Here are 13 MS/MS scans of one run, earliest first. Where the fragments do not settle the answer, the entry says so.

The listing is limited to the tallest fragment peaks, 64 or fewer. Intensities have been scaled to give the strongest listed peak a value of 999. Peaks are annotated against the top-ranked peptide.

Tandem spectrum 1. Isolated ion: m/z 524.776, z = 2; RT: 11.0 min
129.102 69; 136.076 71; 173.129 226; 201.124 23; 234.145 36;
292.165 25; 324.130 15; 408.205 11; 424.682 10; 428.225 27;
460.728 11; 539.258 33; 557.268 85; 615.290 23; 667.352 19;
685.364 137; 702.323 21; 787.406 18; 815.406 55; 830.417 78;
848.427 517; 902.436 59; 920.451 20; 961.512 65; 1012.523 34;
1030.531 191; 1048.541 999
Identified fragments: y2 +SK at 234.145; y4 +GH at 428.225; y5 +E at 557.268; y6 +K at 685.364; y7 +Y at 848.427; y8 +L at 961.512; b2 +SL at 201.124; b7 at 815.406; b7++ at 408.205; b8 +S at 902.436; y1-H2O at 129.102; y5-H2O at 539.258; y6-H2O at 667.352; y7-H2O at 830.417; a2 at 173.129; a7 at 787.406; p at 1048.541; int YK at 292.165; int EGH at 324.130; Y immonium at 136.076
Sequence: SLYKEGHSK (very strong)
Monoisotopic mass: 1047.5349 Da | Bond coverage: 7 of 8 | Neutral mass: 1047.537 Da | Stretches of unproven order: G6-H7

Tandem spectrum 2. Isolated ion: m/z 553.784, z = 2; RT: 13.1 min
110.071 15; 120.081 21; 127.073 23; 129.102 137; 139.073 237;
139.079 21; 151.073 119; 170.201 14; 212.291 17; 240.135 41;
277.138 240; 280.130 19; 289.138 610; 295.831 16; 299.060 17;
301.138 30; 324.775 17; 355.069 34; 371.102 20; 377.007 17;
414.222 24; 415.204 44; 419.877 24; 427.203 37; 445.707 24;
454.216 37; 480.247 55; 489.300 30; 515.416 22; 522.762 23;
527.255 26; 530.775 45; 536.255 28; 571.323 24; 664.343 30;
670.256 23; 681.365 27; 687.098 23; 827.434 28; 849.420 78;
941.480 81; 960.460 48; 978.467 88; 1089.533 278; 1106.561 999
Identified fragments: y2 +NF at 280.130; y4 +QQ at 536.255; y5 +K at 664.343; y7 +AN at 849.420; y8 +E at 978.467; b5 at 571.323; b7 +QQ at 827.434; b7++ at 414.222; b8 +N at 941.480; y8-H2O at 960.460; b2-H2O at 240.135; b6-H2O at 681.365; p at 1106.561; F immonium at 120.081
Sequence: KEANKQQNF (strong)
Monoisotopic mass: 1105.5516 Da | Bond coverage: 6 of 8 | Protein's organism: Homo sapiens | Neutral mass: 1105.553 Da | Stretches of unproven order: A3-N4

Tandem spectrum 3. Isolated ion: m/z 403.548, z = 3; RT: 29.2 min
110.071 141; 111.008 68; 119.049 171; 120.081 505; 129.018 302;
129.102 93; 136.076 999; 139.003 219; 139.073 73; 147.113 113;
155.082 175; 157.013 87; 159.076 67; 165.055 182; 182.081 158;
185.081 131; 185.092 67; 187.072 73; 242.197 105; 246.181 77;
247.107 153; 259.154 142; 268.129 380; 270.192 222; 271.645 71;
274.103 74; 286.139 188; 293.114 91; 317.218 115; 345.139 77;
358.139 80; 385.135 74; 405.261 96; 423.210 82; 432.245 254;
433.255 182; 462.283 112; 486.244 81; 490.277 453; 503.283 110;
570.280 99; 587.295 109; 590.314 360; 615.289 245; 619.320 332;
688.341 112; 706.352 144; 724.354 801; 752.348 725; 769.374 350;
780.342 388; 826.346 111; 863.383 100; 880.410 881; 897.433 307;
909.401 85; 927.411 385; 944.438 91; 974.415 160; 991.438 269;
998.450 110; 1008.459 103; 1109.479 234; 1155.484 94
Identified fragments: y1 +K at 147.113; y2 +V at 246.181; y3 +A at 317.218; y4 +D at 432.245; y5 +A at 503.283; y6 +S at 590.314; b2 +RI at 270.192; b3 +Y at 433.255; b4 +G at 490.277; b5 +E at 619.320; b6 +S at 706.352; y1-H2O at 129.102; b6-H2O at 688.341; a2 at 242.197; a3 at 405.261; a4 at 462.283; int GES at 274.103; int DAV at 286.139; int GESA at 345.139; Y immonium at 136.076
Sequence: RIYGESADAVK (very strong)
Monoisotopic mass: 1207.6197 Da | Bond coverage: 9 of 10 | Protein's organism: Homo sapiens | Neutral mass: 1207.622 Da | Stretches of unproven order: R1-I2

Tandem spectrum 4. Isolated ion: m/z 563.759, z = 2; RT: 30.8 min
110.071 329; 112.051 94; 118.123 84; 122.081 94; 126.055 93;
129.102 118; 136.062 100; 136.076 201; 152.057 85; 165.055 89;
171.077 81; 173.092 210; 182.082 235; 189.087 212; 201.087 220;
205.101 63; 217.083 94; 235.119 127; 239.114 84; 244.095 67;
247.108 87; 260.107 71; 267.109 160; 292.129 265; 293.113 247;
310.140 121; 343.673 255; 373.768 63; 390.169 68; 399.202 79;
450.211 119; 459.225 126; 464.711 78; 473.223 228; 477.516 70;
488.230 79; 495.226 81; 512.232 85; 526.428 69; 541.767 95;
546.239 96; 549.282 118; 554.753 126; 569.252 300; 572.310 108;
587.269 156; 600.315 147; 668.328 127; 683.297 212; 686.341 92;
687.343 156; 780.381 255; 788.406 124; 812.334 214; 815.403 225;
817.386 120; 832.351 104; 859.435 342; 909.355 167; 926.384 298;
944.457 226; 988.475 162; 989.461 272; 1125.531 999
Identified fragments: y1 +Y at 182.082; y2 +Q at 310.140; y8 at 989.461; y8++ at 495.226; b2 +HP at 235.119; b4 +SQ at 450.211; b5 +H at 587.269; b6 +V at 686.341; b6++ at 343.673; b7 +M at 817.386; b8++ +Q at 473.223; y2-H2O at 292.129; y2-NH3 at 293.113; b6-H2O at 668.328; b8-NH3++ at 464.711; p-H2O++ at 554.753; int PSQHV at 549.282; H immonium at 110.071; Y immonium at 136.076
Sequence: HPSQHVMQY (very strong)
Monoisotopic mass: 1125.5026 Da | Bond coverage: 7 of 8 | Protein's organism: Homo sapiens | Neutral mass: 1125.503 Da | Stretches of unproven order: S3-Q4

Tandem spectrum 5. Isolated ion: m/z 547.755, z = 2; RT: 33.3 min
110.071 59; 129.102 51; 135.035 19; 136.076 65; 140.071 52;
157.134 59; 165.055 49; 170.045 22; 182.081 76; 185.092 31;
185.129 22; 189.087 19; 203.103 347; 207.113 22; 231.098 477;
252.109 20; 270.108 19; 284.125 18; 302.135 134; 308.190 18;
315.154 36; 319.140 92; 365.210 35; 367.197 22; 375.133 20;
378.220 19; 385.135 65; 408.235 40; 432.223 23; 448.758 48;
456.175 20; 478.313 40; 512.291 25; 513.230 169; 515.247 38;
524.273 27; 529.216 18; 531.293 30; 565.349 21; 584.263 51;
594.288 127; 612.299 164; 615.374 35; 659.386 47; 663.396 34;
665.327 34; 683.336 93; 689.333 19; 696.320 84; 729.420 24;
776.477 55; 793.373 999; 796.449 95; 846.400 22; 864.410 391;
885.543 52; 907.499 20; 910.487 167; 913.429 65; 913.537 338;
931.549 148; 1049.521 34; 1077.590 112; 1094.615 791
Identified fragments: y1 +Y at 182.081; y4 +DKV at 524.273; y6 +GD at 696.320; y7 +P at 793.373; y8 +A at 864.410; b2 +TE at 231.098; b3 +A at 302.135; b9 at 913.429; y8-H2O at 846.400; b3-H2O at 284.125; a2 at 203.103; int PGD at 270.108; int PGDD at 385.135; int PGDDK at 513.230; int PGDDKV at 612.299; Y immonium at 136.076
Sequence: TEAPGDDKVY (very strong)
Monoisotopic mass: 1093.4928 Da | Bond coverage: 5 of 9 | Protein's organism: Homo sapiens | Neutral mass: 1093.495 Da | Stretches of unproven order: T1-E2, G5-D6, D7-V9
Likely interfering peptide: ALNHKVLHY, 2+, precursor 547.81. Ions: b2 at 185.129; y2 at 319.140; y3 at 432.223; y4 at 531.293; y5 at 659.386; b6 at 663.396; b7 at 776.477; y6 at 796.449; y7 at 910.487; b8 at 913.537

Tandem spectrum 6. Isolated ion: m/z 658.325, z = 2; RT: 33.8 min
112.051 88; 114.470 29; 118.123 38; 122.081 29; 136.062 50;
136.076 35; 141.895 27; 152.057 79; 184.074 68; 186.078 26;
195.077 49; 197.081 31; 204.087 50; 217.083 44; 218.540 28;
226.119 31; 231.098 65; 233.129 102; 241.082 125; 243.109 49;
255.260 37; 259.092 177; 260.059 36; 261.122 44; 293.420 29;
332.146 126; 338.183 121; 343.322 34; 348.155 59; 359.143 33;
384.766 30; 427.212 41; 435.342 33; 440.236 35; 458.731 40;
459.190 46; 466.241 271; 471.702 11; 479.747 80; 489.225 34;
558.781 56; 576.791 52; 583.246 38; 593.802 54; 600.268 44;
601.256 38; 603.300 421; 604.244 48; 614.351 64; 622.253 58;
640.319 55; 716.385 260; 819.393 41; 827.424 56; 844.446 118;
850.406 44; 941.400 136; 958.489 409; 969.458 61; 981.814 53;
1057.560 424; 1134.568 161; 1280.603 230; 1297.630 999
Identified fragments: y2 +RY at 338.183; y3 +Q at 466.241; y4 +H at 603.300; y5 +L at 716.385; y6 +Q at 844.446; y7 +N at 958.489; y7++ at 479.747; y8 +V at 1057.560; y9++ +E at 593.802; b2 +EE at 259.092; b5 +VNQ at 600.268; b7 +LH at 850.406; b9 +QR at 1134.568; y6-NH3 at 827.424; b2-H2O at 241.082; b9-H2O++ at 558.781; a2 at 231.098; int NQ at 243.109; Y immonium at 136.076
Sequence: EEVNQLHQRY (very strong)
Monoisotopic mass: 1314.6317 Da | Bond coverage: 9 of 9 | Protein's organism: Homo sapiens | Neutral mass: 1314.635 Da | Stretches of unproven order: none

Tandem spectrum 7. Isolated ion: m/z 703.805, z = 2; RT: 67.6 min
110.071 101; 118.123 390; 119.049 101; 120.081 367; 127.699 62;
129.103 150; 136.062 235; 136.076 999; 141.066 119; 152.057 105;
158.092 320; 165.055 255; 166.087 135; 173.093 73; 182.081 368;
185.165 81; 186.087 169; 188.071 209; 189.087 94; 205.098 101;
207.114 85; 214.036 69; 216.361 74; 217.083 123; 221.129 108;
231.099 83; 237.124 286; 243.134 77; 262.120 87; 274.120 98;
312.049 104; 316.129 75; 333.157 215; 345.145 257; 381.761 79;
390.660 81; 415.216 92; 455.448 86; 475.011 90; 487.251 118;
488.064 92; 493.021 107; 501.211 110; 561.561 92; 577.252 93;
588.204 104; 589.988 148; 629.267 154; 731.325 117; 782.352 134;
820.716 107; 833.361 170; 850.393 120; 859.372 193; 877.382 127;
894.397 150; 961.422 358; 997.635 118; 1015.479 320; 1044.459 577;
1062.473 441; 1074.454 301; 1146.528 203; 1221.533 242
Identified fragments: y1 +Y at 182.081; y2 +Y at 345.145; y6 at 782.352; y8 +YE at 1074.454; y9 +F at 1221.533; b2 +NA at 186.087; b3 +F at 333.157; b7 at 833.361; b8 +Q at 961.422; b9 +T at 1062.473; b3-NH3 at 316.129; b9-H2O at 1044.459; a2 at 158.092; int YEHA at 501.211; H immonium at 110.071; F immonium at 120.081; Y immonium at 136.076
Sequence: NAFYEHAQTYY (very strong)
Monoisotopic mass: 1405.5939 Da | Bond coverage: 7 of 10 | Protein's organism: Homo sapiens | Neutral mass: 1405.595 Da | Stretches of unproven order: N1-A2, Y4-E5, H6-A7

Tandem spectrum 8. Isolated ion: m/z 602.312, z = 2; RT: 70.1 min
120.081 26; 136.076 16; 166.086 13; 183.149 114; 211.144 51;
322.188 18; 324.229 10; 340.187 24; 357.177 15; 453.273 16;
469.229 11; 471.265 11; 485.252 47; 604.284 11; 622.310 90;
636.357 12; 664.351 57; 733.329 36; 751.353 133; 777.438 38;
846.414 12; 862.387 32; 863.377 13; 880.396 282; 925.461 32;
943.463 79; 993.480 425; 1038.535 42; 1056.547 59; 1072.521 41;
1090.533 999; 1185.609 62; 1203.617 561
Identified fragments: y1 +F at 166.086; y2 +R at 322.188; y3 +Y at 485.252; y4 +H at 622.310; y5 +E at 751.353; y6 +E at 880.396; y7 +L at 993.480; y8 +P at 1090.533; b2 +LP at 211.144; b3 +L at 324.229; b4 +E at 453.273; b8 at 1038.535; y6-H2O at 862.387; y6-NH3 at 863.377; y8-H2O at 1072.521; a2 at 183.149; p at 1203.617; int PLE at 340.187; int PLEE at 469.229; F immonium at 120.081; Y immonium at 136.076
Sequence: LPLEEHYRF (very strong)
Monoisotopic mass: 1202.6084 Da | Bond coverage: 8 of 8 | Neutral mass: 1202.609 Da | Stretches of unproven order: none

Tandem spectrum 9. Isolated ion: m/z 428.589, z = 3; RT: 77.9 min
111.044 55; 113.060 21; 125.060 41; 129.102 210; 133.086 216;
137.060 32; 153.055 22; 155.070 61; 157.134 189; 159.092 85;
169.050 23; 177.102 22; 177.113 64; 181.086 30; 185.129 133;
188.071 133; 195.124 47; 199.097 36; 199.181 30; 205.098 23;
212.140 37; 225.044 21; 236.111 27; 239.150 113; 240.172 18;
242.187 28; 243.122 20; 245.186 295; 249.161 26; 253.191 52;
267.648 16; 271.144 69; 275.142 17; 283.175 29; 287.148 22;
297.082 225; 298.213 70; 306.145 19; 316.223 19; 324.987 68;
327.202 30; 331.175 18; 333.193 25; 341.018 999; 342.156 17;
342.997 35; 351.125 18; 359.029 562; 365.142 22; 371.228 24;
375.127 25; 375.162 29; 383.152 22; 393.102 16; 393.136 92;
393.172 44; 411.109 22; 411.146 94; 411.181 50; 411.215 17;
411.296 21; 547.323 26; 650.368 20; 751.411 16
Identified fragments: y1 +W at 205.098; y2 +K at 333.193; y5 +GFL at 650.368; y6 +T at 751.411; b2-NH3 at 275.142; W immonium at 159.092
Sequence: KYLKTGFLKW (strong)
Monoisotopic mass: 1282.7438 Da | Bond coverage: 4 of 9 | Protein's organism: Homo sapiens | Neutral mass: 1282.745 Da | Stretches of unproven order: K1-K4, G6-L8

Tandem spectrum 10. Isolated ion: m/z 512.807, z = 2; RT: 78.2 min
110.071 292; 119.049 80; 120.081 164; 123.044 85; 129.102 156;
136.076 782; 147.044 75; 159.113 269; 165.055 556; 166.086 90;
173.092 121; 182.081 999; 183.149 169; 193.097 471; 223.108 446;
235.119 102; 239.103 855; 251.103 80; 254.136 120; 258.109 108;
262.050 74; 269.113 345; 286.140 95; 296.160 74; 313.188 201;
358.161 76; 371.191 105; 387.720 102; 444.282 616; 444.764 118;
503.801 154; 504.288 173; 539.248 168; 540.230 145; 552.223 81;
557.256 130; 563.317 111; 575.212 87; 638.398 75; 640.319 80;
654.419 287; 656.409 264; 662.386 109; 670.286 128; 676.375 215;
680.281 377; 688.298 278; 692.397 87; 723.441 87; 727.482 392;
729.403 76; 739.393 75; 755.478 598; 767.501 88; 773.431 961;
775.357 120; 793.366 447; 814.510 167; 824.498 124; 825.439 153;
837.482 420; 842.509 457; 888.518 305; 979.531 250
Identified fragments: y4 at 444.282; y6 +PI at 654.419; y7 +L at 767.501; b2 +QE at 258.109; b3 +L at 371.191; b5-H2O at 563.317; p-H2O++ at 503.801; p-NH3++ at 504.288
Sequence: QELPIPSKL (strong)
Monoisotopic mass: 1023.5964 Da | Bond coverage: 3 of 8 | Protein's organism: Homo sapiens | Neutral mass: 1023.599 Da | Stretches of unproven order: Q1-E2, P4-I5, P6-L9
Likely interfering peptide: SVLRLSVSY, 2+, precursor 512.30. Ions: y1 at 182.081; y2 at 269.113; b6 at 656.409; b7 at 755.478; y7 at 837.482; b8 at 842.509

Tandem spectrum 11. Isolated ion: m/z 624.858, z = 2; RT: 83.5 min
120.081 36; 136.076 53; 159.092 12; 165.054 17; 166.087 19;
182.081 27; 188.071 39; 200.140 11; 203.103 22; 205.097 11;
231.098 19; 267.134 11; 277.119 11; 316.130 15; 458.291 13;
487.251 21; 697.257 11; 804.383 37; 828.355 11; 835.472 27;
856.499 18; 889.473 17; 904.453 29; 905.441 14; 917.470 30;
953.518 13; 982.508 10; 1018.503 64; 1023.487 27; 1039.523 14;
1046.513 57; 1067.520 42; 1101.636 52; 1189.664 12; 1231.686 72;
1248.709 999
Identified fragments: y1 +F at 166.087; b7 at 856.499; b8-NH3 at 953.518; p at 1248.709; F immonium at 120.081
Sequence: RELSTLRNLF (weak)
Neutral mass: 1247.701 Da

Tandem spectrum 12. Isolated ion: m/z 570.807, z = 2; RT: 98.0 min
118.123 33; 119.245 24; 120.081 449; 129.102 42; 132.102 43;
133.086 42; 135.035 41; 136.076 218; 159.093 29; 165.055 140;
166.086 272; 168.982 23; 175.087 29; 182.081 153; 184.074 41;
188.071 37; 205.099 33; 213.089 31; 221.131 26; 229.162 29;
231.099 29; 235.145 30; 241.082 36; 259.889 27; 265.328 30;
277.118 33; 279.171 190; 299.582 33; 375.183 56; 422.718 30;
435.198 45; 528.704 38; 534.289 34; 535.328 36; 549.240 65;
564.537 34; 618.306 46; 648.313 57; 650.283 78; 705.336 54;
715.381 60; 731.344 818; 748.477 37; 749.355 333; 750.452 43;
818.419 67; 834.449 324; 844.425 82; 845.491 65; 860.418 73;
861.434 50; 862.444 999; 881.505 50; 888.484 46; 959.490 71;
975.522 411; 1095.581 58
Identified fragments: y1 +F at 166.086; y2 +L at 279.171; b3 +RYD at 435.198; b4 +N at 549.240; b5 +V at 648.313; b6 +T at 749.355; b6++ at 375.183; b7 +I at 862.444; b8 +L at 975.522; b6-H2O at 731.344; b7-H2O at 844.425; b7-H2O++ at 422.718; a7 at 834.449; F immonium at 120.081; Y immonium at 136.076
Sequence: RYDNVTILF (very strong)
Monoisotopic mass: 1139.5975 Da | Bond coverage: 6 of 8 | Protein's organism: Homo sapiens | Neutral mass: 1139.599 Da | Stretches of unproven order: R1-D3

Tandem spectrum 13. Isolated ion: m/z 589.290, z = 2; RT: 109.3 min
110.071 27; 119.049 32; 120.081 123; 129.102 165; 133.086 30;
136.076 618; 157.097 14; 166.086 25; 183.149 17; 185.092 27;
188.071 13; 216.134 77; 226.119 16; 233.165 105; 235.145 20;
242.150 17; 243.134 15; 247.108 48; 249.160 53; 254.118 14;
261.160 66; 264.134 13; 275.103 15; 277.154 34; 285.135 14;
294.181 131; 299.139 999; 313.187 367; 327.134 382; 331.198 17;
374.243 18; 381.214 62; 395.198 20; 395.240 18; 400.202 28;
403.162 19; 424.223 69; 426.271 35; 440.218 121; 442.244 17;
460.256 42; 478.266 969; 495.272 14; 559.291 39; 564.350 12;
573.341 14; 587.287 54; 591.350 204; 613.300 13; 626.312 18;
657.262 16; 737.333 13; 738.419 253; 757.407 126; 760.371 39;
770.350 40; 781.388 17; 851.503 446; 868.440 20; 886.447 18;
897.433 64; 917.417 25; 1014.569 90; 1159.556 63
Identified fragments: y3 +HML at 400.202; y6 +PLF at 757.407; y7 +E at 886.447; y7-H2O at 868.440; b2-NH3 at 275.103; b3-H2O at 403.162; b5-H2O at 613.300; b6-H2O at 760.371; b7-H2O at 897.433; a2 at 264.134; H immonium at 110.071; F immonium at 120.081; Y immonium at 136.076
Sequence: QYEPLFHML (strong)
Monoisotopic mass: 1176.5638 Da | Bond coverage: 3 of 8 | Protein's organism: Homo sapiens | Neutral mass: 1176.565 Da | Stretches of unproven order: Q1-Y2, P4-F6, H7-L9
Likely interfering peptide: YYIFIPSKF, 2+, precursor 589.32. Ions: y1 at 166.086; y2 at 294.181; b2 at 327.134; y3 at 381.214; b3 at 440.218; y4 at 478.266; b4 at 587.287; y5 at 591.350; y6 at 738.419; y7 at 851.503; y8 at 1014.569

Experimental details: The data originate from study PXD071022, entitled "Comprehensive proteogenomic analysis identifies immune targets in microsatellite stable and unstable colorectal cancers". Origin (species): Homo sapiens. The sample: material: primary tumor tissue (sigmoid colon); clinical group: colon adenocarcinoma; extract: HLA class I peptides (W6/32 immunoprecipitation). The peptides were not produced by a protease digestion step. The peptides were measured on Orbitrap Ascend.